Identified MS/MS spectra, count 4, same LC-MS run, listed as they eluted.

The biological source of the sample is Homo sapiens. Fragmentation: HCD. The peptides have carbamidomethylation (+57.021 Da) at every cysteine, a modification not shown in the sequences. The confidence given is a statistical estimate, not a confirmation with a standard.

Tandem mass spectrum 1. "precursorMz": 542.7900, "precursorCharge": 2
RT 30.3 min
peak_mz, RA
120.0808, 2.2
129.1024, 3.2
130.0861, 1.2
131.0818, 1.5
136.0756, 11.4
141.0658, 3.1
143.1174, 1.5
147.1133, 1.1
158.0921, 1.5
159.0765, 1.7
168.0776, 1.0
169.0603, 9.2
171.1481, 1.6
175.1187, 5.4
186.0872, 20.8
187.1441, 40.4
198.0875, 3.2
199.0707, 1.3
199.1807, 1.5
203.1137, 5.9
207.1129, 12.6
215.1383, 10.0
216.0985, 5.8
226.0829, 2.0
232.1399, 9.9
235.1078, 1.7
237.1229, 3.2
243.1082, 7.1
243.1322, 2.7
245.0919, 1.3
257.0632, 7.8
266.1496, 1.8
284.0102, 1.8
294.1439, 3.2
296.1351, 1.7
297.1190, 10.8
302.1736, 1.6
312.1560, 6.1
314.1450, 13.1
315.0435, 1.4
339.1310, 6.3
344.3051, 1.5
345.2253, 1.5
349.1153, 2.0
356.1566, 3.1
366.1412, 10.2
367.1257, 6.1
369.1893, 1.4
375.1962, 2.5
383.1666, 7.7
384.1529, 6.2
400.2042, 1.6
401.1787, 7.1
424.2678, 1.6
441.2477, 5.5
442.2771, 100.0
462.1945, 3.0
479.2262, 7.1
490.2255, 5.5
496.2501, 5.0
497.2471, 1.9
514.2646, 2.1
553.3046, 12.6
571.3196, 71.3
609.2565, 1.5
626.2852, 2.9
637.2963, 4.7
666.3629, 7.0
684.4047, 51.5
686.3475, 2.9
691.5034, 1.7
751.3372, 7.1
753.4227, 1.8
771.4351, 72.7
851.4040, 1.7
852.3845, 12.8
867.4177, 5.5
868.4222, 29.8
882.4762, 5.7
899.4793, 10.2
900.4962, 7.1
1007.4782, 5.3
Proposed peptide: ANQSIEPLGR
Estimated confidence: 0.99
Elemental formula: C45H77N15O16
Matched peaks: {"442.2771": "y4", "771.4351": "y7", "571.3196": "y5", "684.4047": "y6", "186.0872": "b2", "314.1450": "b3", "553.3046": "y5-H2O", "297.1190": "b3-NH3", "215.1383": "int IE-CO", "232.1399": "y2", "169.0603": "b2-NH3", "383.1666": "b4-H2O", "401.1787": "b4", "243.1082": "int NQ", "384.1529": "b4-NH3", "216.0985": "int QS", "882.4762": "y8-NH3", "441.2477": "y8-H2O²⁺", "175.1187": "y1", "496.2501": "b5-H2O", "198.0875": "int QS-H2O", "626.2852": "b6-NH3", "243.1322": "int IE", "514.2646": "b5", "753.4227": "y7-H2O", "296.1351": "b3-H2O", "424.2678": "y4-H2O", "345.2253": "y3", "158.0921": "a2", "168.0776": "b2-H2O"}

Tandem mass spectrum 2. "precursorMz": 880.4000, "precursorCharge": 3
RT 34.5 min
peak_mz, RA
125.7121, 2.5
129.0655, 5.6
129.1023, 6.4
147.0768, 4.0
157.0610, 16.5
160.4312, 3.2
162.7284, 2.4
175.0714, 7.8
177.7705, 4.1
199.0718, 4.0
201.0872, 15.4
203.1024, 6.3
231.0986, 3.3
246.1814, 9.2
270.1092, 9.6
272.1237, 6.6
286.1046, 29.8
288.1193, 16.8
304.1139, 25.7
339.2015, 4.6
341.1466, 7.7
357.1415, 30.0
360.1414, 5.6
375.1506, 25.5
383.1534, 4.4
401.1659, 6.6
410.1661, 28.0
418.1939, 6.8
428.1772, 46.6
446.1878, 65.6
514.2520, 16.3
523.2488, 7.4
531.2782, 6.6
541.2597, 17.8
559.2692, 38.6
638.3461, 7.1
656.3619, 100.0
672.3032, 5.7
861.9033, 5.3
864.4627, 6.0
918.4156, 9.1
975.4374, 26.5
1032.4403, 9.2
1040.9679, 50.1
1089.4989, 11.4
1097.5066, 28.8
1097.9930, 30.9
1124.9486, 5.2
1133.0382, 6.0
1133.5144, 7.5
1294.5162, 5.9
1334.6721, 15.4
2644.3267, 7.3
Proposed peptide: SSEAAIMNNSQGDGEHFAHPPSEVK
Estimated confidence: 0.90
Elemental formula: C110H167N33O41S
Matched peaks: {"656.3619": "y6", "446.1878": "b5", "1040.9679": "y19²⁺", "428.1772": "b5-H2O", "559.2692": "b6", "357.1415": "b4-H2O", "286.1046": "b3-H2O", "1097.5066": "y20²⁺", "975.4374": "y18²⁺", "304.1139": "b3", "375.1506": "b4", "541.2597": "b6-H2O", "288.1193": "int SEA", "157.0610": "b2-H2O", "201.0872": "int EA", "1334.6721": "y12", "270.1092": "int SEA-H2O", "1032.4403": "b20-NH3²⁺", "246.1814": "y2", "918.4156": "b9", "175.0714": "b2", "638.3461": "y6-H2O", "418.1939": "a5", "531.2782": "a6", "272.1237": "int EAA", "129.1023": "y1-H2O", "864.4627": "y8", "1133.0382": "y21²⁺", "672.3032": "b7-H2O", "147.0768": "a2"}

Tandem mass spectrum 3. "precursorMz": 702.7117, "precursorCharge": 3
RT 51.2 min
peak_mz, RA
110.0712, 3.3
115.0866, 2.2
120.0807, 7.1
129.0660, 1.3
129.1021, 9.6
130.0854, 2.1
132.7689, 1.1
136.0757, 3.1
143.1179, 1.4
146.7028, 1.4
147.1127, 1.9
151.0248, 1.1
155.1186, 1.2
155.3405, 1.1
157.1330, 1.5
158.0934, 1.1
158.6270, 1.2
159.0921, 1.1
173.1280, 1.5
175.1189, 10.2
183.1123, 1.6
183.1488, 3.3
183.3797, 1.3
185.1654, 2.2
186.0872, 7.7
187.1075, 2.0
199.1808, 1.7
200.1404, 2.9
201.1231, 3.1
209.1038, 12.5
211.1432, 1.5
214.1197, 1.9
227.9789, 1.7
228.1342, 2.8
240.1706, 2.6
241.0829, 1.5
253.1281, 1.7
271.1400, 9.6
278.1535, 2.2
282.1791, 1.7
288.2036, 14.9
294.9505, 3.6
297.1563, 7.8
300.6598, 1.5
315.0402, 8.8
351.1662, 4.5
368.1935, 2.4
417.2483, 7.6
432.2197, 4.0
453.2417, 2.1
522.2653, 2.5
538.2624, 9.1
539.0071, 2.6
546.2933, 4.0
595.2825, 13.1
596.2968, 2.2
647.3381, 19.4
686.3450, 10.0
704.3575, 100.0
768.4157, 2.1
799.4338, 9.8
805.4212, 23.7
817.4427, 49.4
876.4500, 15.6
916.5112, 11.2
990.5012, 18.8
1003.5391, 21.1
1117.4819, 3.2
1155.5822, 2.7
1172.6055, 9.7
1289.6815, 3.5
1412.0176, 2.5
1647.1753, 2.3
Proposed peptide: HASIEGPIANLSVLGTEELR
Estimated confidence: 0.99
Elemental formula: C91H152N26O31
Matched peaks: {"704.3575": "y6", "817.4427": "y7", "805.4212": "b8", "1003.5391": "y9", "647.3381": "y5", "990.5012": "b10", "876.4500": "b9", "288.2036": "y2", "595.2825": "b6", "209.1038": "b2", "916.5112": "y8", "175.1189": "y1", "686.3450": "y6-H2O", "799.4338": "y7-H2O", "1172.6055": "b12-H2O", "538.2624": "b5", "186.0872": "int AN", "417.2483": "y3", "546.2933": "y4", "1289.6815": "b13", "110.0712": "imm. H", "183.1488": "int PI-CO", "201.1231": "int SI", "200.1404": "int NL-CO", "228.1342": "int NL", "187.1075": "int SV", "282.1791": "int PIA", "183.1123": "int SI-H2O", "211.1432": "int PI", "173.1280": "int SI-CO", "158.0934": "y1-NH3"}

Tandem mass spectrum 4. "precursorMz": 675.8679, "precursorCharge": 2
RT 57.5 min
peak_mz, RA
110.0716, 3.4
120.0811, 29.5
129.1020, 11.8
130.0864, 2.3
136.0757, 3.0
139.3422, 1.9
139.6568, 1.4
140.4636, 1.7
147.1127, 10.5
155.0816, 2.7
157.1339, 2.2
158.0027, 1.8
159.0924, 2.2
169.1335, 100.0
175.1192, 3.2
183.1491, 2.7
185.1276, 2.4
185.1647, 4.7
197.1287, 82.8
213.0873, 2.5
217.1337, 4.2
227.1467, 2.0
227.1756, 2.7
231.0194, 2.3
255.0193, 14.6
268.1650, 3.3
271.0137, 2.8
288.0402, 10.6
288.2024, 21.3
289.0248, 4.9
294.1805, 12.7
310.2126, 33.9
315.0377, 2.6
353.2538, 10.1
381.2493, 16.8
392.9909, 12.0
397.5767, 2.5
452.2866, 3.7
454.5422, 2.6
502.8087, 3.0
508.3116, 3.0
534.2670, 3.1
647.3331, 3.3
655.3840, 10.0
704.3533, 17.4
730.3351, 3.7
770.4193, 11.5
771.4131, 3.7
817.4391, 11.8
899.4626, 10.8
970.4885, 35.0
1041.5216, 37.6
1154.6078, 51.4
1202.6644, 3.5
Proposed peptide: PVLAAEDFTIFK
Estimated confidence: 0.99
Elemental formula: C65H99N13O18
Matched peaks: {"169.1335": "a2", "197.1287": "b2", "1154.6078": "y10", "1041.5216": "y9", "970.4885": "y8", "310.2126": "b3", "120.0811": "imm. F", "381.2493": "b4", "294.1805": "y2", "129.1020": "y1-H2O", "147.1127": "y1", "353.2538": "a4", "655.3840": "y5", "452.2866": "b5", "508.3116": "y4", "185.1276": "int LA", "130.0864": "y1-NH3", "157.1339": "int LA-CO"}